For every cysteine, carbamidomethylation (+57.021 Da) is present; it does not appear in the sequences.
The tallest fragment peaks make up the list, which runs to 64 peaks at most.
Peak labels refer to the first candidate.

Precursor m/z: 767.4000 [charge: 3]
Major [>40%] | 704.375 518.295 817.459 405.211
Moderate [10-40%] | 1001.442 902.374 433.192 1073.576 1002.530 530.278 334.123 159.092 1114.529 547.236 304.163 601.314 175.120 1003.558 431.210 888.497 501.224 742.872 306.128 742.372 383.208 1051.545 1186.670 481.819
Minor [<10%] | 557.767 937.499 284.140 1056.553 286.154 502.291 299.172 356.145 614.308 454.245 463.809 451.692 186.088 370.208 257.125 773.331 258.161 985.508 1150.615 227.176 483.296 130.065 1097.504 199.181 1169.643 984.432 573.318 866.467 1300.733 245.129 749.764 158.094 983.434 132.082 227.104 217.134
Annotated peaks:
| m/z | ion |
|---|---|
| 158.094 | y_1-NH3 |
| 159.092 | immonium W |
| 175.120 | y_1 |
| 186.088 | int(AN) |
| 199.181 | int(LL-CO) |
| 227.104 | int(PE) |
| 227.176 | int(LL) |
| 257.125 | int(ANA) |
| 286.154 | y_2-H2O |
| 299.172 | int(LAN) |
| 304.163 | y_2 |
| 306.128 | a_2 |
| 334.123 | b_2 |
| 356.145 | int(PEE) |
| 370.208 | int(LANA) |
| 405.211 | y_3 |
| 433.192 | b_3 |
| 518.295 | y_4 |
| 547.236 | b_4 |
| 704.375 | y_5 |
| 773.331 | b_6 |
| 817.459 | y_6 |
| 888.497 | y_7 |
| 902.374 | b_7 |
| 983.434 | b_8-H2O |
| 985.508 | y_8-NH3 |
| 1001.442 | b_8 |
| 1056.553 | y_9-NH3 |
| 1073.576 | y_9 |
| 1097.504 | b_9-NH3 |
| 1114.529 | b_9 |
| 1169.643 | y_10-NH3 |
| 1186.670 | y_10 |
ID: M(ox)WVNPEEVLLANALWITER
Probability: 99%
Not ruled out: n/a
Modified residues: oxidation on M1
Theoretical neutral mass: 2299.1671 Da
Precursor mass error: +4.8 ppm
Matched intensity: 70%
Protein match: TBC1 domain family member 9 (TBC1D9, Q6ZT07)
Position in protein: 1-19
Species: Homo sapiens
Precursor neutral mass: 2299.178 Da
Residues whose order the peaks leave open: M1-W2, P5-E6, A11-N12

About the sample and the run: The sample was prepared from Homo sapiens. Digested with trypsin. The experiment used HCD for fragmentation.